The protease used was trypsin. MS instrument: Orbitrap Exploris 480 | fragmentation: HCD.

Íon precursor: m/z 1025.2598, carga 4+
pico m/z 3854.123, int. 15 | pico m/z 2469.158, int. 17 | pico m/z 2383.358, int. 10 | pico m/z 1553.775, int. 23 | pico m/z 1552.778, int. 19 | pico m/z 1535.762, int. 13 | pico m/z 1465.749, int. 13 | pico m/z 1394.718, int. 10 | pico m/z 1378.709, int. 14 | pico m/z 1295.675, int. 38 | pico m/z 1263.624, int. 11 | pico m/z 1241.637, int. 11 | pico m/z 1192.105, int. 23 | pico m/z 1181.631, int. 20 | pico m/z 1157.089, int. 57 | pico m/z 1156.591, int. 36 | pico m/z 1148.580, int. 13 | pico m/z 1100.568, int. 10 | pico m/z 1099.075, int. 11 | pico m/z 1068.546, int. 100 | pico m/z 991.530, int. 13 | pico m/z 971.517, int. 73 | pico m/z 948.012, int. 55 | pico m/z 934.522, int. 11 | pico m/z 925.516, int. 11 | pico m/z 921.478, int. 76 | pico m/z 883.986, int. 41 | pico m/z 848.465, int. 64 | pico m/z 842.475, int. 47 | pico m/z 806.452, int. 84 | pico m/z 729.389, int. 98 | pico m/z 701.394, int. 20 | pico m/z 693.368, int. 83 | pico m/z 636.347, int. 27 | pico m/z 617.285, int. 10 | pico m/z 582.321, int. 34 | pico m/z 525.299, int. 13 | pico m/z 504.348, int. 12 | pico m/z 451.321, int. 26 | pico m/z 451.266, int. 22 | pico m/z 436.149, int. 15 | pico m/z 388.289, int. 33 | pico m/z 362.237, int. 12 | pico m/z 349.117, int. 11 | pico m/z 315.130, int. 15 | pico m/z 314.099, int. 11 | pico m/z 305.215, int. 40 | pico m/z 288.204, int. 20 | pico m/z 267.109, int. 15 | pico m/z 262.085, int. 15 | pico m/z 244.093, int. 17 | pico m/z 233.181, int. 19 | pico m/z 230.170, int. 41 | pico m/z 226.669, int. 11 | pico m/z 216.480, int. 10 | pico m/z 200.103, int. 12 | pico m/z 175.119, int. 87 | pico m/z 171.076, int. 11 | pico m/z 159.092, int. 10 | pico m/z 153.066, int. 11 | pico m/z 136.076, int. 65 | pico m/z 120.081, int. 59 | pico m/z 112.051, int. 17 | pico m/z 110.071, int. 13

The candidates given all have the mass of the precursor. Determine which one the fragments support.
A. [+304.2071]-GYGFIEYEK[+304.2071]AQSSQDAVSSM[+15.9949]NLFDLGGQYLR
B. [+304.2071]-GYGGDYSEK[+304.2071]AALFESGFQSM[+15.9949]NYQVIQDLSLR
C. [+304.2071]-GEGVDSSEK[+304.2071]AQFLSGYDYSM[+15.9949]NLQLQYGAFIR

The answer is A. Matched b and y ion counts: 25 for A, 5 for B and 3 for C.

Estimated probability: 0.99
Fragment assignments: y9+ 1068.546; b4+ 729.389; y1+ 175.119; y7+ 806.452; y6+ 693.368; y8+ 921.478; b6+ 971.517; imm. Y 136.076; b9++ 848.465; imm. F 120.081; b15++ isotope 1157.089; b11++ 948.012; b5+ 842.475; b10++ 883.986; whole tag 305.215; y11+ 1295.675; b15++ 1156.591; b3+ 582.321; y5+ 636.347; b16++ 1192.105; y14-CH4SO+ isotope 1553.775; y3+ 451.266; y2+ 288.204; a4+ 701.394; y10+ 1181.631; y14-CH4SO+ 1552.778; QD internal 244.093; M[+15.9949]N internal 262.085; QDA internal 315.130; SSM[+15.9949]N internal 436.149; y12-CH4SO+ 1378.709; b12++ 991.530; b2+ 525.299; y13-CH4SO+ 1465.749; K[+304.2071]A internal 504.348; AQ internal 200.103; b1+ 362.237; b8+ 1263.624; b14++ 1099.075; SM[+15.9949]N internal 349.117; b17++ 1241.637